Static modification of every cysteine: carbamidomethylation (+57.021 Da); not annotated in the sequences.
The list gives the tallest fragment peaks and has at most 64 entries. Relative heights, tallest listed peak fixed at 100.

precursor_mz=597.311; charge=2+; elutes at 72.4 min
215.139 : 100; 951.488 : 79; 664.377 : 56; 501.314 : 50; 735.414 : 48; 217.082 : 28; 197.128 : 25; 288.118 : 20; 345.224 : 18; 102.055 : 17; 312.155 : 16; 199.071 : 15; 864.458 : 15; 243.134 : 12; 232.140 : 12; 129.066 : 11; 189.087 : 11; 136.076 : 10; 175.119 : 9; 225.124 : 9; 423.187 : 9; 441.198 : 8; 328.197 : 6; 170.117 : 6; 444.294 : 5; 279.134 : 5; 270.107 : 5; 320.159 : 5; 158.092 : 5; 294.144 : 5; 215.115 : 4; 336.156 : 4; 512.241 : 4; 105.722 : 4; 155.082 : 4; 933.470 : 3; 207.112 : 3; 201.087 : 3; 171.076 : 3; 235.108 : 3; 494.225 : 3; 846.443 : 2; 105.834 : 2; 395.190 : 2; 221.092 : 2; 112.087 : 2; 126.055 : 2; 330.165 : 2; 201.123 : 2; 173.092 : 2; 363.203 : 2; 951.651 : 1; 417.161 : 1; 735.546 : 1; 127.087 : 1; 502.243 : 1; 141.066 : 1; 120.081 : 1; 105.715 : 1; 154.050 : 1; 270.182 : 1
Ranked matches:
  EISEAYGVLGR | 0.99
Formula: C52H84N14O18 | Matched intensity: 85% | Bonds covered: 9 of 10 | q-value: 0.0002 | Neutral mass: 1192.607 Da
Marked peaks:
175.119	y1
232.140	y2
345.224	y3
444.294	y4
501.314	y5
664.377	y6
735.414	y7
864.458	y8
951.488	y9
243.134	b2
330.165	b3
158.092	y1-NH3
215.115	y2-NH3
328.197	y3-NH3
846.443	y8-H2O
933.470	y9-H2O
225.124	b2-H2O
312.155	b3-H2O
441.198	b4-H2O
102.055	a1
215.139	a2
173.092	int(EA-CO)
189.087	int(SE-CO)
199.071	int(SE-H2O)
201.087	int(EA)
201.123	int(IS)
207.112	int(AY-CO)
217.082	int(SE)
221.092	int(YG)
235.108	int(AY)
270.107	int(SEA-H2O)
270.182	int(GVL)
288.118	int(SEA)
320.159	int(YGV)
112.087	immonium R-NH3
136.076	immonium Y

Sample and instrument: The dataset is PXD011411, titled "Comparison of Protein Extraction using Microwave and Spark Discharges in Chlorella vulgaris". Material from Chlorella vulgaris was analysed. The sample: material: whole cells; treatment: spark discharge; extract: pellet; time: directly processed. The digesting enzyme was trypsin. Setup: Q Exactive, HCD.